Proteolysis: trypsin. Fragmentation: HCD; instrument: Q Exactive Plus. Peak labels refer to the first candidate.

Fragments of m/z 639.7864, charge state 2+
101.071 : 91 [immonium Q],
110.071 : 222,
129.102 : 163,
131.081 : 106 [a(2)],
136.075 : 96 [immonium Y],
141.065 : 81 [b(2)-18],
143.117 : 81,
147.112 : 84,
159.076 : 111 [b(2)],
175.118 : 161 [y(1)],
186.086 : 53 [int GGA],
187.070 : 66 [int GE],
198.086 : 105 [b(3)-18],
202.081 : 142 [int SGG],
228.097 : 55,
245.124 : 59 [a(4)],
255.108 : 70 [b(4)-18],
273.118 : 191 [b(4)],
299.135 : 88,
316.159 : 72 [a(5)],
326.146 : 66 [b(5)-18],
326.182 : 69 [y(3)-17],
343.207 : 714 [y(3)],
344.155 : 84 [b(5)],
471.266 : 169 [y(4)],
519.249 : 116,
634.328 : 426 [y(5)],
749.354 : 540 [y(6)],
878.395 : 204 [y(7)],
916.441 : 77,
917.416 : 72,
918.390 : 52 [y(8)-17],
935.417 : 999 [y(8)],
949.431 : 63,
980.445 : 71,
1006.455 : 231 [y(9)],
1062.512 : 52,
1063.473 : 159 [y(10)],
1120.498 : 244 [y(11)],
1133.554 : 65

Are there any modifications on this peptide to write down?
Modifications to report: none.

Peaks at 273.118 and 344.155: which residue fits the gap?
The spacing of 71.037 matches alanine (A), whose residue mass is 71.037.

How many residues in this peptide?
Residues: 13.

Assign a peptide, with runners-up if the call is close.
ASGGAGEDYQPAR
Reliability: 99%

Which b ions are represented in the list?
b2, b4 and b5.

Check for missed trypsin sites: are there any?
No.